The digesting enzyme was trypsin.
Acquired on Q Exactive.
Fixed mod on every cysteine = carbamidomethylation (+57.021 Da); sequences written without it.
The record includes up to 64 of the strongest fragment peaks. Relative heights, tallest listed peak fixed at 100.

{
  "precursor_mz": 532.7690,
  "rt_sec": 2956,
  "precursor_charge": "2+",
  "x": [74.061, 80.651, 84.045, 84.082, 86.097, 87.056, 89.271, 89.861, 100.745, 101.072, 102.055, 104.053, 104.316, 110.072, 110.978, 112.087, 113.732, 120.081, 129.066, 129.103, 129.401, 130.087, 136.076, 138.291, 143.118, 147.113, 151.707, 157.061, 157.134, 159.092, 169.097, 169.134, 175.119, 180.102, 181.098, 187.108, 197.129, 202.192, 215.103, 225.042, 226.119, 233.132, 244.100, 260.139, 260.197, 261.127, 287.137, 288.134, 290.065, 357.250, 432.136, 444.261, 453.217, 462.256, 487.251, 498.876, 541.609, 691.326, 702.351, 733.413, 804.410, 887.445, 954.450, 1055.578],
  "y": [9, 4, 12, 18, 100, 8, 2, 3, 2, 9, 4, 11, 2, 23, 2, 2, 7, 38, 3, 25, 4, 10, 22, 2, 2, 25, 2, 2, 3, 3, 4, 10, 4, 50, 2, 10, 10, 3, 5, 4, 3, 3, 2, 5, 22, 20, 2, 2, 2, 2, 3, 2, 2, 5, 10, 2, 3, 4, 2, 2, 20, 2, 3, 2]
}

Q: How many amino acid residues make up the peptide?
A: 9 residues in total.

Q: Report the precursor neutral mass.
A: A neutral mass of 1063.523 Da follows from (m/z − 1.00728) × 2.

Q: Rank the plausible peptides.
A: LM[Oxidation]LNDSDLK
Confidence in the match: 99%

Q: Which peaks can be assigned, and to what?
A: {"imm. K-NH3": 84.082, "imm. L/I": 86.097, "imm. N": 87.056, "imm. M": 104.053, "y1-H2O": 129.103, "y1-NH3": 130.087, "y1": 147.113, "b2-CH4SO": 197.129, "a2": 233.132, "y2": 260.197, "b2": 261.127, "int NDSD": 432.136, "y4": 462.256, "y6": 691.326, "y7": 804.410, "y8-CH4SO": 887.445}

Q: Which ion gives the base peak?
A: The peak at m/z 86.097 is assigned to imm. L/I, which represents the immonium ion of leucine or isoleucine.

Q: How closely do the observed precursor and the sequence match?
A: The calculated value is m/z 532.7683, and the resulting error is +1.4 ppm.

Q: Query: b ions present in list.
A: b2.